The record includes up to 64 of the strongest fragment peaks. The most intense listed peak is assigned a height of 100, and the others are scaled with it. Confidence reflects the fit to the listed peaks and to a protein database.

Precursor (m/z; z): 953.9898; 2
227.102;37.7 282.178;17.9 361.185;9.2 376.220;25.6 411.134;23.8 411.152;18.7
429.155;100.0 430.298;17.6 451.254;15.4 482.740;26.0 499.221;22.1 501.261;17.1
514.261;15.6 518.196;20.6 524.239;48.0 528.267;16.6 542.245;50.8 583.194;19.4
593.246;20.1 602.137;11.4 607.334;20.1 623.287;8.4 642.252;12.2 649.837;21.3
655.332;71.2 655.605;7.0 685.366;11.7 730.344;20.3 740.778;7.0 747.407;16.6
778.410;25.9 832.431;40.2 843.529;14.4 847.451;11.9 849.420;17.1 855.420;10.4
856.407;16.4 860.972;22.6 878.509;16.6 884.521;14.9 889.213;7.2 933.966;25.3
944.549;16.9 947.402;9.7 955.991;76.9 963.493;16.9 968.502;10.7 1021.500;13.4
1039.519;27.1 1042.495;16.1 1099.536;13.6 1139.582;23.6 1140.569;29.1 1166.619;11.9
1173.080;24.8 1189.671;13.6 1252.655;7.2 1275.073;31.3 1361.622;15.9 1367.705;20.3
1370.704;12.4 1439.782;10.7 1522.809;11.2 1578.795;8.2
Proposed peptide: [Delta:H(2)C(2)]-EASDIILTDDNFTSIVK
How sure: 35%
Explained peaks:
* 227.102 = b2+
* 411.152 = b4-H2O+
* 429.155 = b4+
* 524.239 = b5-H2O+
* 542.245 = b5+
* 655.332 = b6+
* 832.431 = y15-NH3++
* 1021.500 = y9-NH3+
* 1099.536 = b10+
* 1252.655 = y11+

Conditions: The sample was prepared from Mus musculus. Recorded for this sample: material: sperm from caudal epididymis; time: 8 weeks old; multiplexed genotypes: Tmem232 knockout and wild type. Protease used: trypsin. The measurements were made on timsTOF Pro. Where isotope peaks gave a fragment's charge, it was converted to its singly charged m/z.